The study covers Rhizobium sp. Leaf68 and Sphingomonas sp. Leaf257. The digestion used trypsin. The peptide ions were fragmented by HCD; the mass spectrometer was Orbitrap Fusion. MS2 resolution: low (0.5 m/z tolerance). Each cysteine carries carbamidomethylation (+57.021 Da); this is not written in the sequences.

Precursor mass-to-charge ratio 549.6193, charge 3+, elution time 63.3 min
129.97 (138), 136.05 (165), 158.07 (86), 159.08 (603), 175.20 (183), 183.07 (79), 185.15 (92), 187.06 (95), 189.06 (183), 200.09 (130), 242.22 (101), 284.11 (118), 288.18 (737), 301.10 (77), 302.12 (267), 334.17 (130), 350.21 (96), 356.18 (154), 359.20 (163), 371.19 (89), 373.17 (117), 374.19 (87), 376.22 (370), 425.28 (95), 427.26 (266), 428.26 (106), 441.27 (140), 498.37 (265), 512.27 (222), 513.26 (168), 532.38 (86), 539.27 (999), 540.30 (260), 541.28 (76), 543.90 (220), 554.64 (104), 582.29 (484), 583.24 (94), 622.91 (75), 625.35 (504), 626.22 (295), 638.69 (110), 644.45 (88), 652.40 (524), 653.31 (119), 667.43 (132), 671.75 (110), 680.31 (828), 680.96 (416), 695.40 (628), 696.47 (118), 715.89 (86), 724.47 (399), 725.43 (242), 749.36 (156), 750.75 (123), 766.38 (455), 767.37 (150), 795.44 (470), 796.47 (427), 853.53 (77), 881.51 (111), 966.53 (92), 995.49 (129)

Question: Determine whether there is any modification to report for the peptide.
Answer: No, none.

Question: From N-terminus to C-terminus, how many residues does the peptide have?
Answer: 13 amino acid residues.

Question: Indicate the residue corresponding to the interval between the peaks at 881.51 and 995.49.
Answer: The gap is 113.98, which matches asparagine (N), residue mass 114.04.

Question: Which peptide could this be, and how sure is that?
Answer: AQRPELWNLYNSR, near certain, 99%

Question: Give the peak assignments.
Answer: y4+ = 539.27 | b6+ = 695.40 | imm. W = 159.08 | y5+ = 652.40 | b5+ = 582.29 | y6+ = 766.38 | y11++ = 724.47 | y3+ = 376.22 | b8++ = 498.37 | y4+ iso1 = 540.30 | precursor-H2O+++ = 543.90 | y1+ = 175.20 | imm. Y = 136.05 | y3-NH3+ = 359.20 | y6-NH3+ = 749.36 | b3+ = 356.18 | y6+ iso1 = 767.37 | b7++ = 441.27 | b2+ = 200.09 | b8+ = 995.49 | y5+ iso1 = 653.31 | b6+ iso1 = 696.47 | b7+ = 881.51 | a4+ = 425.28 | b5+ iso1 = 583.24 | y1-NH3+ = 158.07 | b2-NH3+ = 183.07 | a7+ = 853.53